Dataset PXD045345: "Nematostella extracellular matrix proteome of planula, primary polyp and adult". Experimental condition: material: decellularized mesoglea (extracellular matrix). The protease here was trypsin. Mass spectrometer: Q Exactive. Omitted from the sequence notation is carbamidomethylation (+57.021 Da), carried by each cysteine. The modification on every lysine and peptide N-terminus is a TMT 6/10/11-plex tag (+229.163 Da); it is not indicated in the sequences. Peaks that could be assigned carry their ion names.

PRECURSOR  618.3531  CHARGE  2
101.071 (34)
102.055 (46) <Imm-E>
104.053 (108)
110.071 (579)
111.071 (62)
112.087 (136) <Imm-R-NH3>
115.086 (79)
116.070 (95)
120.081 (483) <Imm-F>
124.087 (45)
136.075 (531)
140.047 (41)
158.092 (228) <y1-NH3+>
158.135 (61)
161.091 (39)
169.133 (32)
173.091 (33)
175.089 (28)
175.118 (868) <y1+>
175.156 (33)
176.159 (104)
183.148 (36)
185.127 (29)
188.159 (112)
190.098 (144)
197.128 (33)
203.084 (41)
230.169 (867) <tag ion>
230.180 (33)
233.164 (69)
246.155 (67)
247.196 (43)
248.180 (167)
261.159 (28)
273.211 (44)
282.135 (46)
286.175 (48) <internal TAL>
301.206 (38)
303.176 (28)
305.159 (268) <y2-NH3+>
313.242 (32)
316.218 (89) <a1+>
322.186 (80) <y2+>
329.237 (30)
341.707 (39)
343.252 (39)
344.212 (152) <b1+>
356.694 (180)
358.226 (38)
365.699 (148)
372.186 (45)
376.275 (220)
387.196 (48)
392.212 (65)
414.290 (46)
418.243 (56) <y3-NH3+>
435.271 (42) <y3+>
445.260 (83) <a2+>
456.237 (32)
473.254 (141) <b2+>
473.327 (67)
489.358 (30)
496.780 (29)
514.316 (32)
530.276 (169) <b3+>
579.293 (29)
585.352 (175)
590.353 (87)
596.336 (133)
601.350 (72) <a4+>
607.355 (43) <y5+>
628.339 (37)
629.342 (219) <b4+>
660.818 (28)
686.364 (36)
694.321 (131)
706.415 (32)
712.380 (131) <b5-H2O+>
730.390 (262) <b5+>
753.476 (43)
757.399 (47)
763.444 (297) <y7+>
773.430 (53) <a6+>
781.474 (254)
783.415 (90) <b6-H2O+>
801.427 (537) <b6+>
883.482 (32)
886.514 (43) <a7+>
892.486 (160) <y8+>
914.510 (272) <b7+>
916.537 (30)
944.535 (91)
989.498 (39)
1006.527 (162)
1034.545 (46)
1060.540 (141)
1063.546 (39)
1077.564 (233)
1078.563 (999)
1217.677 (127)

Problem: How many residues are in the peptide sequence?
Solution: Its length is 9 residues.

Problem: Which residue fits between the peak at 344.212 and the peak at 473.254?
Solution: For a gap of 129.042, the match is glutamate (E), with residue mass 129.043.

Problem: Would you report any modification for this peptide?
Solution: No modification to report.

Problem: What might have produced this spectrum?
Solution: NEGVTALFR - 0.99

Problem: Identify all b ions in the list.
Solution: b1, b2, b3, b4, b5, b6 and b7.

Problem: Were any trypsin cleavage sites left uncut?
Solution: It has none.

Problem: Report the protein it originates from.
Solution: Solute carrier family 25 member 36-A (NEMVEDRAFT_v1g196580, A7RFV8), residues 75 to 83.

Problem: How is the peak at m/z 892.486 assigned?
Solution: The peak at m/z 892.486 is assigned to y8+, which represents the last 8 residues (EGVTALFR), charge 1+.